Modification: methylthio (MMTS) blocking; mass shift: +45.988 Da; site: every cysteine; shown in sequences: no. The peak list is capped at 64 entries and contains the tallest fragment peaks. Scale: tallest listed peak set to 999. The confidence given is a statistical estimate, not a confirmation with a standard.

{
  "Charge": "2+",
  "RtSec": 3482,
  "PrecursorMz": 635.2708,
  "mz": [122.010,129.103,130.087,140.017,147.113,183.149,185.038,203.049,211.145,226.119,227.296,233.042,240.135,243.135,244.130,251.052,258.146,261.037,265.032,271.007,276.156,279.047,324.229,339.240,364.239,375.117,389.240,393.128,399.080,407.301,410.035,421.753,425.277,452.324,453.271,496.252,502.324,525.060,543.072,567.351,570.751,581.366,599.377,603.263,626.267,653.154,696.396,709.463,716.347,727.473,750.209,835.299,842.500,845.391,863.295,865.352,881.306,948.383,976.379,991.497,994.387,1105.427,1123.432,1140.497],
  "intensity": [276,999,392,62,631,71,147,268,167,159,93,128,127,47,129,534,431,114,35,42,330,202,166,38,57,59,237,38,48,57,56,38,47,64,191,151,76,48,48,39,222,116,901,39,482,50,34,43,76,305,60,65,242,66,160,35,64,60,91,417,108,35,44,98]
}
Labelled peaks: 129.103 is y1-H2O+ | 599.377 is y5+ | 147.113 is y1+ | 251.052 is a2+ | 626.267 is precursor-H2O++ | 258.146 is y2-H2O+ | 991.497 is y8+ | 130.087 is y1-NH3+ | 276.156 is y2+ | 727.473 is y6+ | 842.500 is y7+ | 389.240 is y3+ | 570.751 is y9++ | 279.047 is b2+ | 453.271 is internal-PLLE | 211.145 is internal-PL | 324.229 is internal-PLL | 863.295 is b7-H2O+ | 496.252 is y8++ | 244.130 is internal-DK | 581.366 is y5-H2O+ | 261.037 is b2-H2O+ | 994.387 is b8+ | 1140.497 is y9+ | 976.379 is b8-H2O+ | 502.324 is y4+ | 183.149 is internal-PL-CO | 452.324 is internal-KPLL | 881.306 is b7+ | 750.209 is b6-H2O+ | 364.239 is y6++ | 410.035 is b3-H2O+ | 653.154 is b5-H2O+ | 543.072 is b4+ | 525.060 is b4-H2O+ | 243.135 is internal-LE | 1123.432 is b9+ | 709.463 is y6-H2O+ | 393.128 is internal-CDK | 421.753 is y7++ | 339.240 is internal-KPL | 265.032 is internal-CD | 1105.427 is b9-H2O+
Match: ECCDKPLLEK
Match probability: 0.99
Lower-ranked matches: none in contention
Modified residues: only the fixed ones | Formula: C51H88N12O17S4 | Calculated monoisotopic mass: 1268.5273 Da | Error: -0.2 ppm | Intensity explained: 82% | Source protein: Albumin (ALB, P02769)

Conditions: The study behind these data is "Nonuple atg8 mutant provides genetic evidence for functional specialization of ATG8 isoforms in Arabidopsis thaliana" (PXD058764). The sample analysed here came from Arabidopsis thaliana. Recorded for this sample: strain: Col-0; material: seedlings, 7-day-old; extract: streptavidin pull-down of biotinylated proteins, on-bead trypsin digest. The proteins had been digested by trypsin. Instrument used: Orbitrap Exploris 480. Fragmentation used: HCD.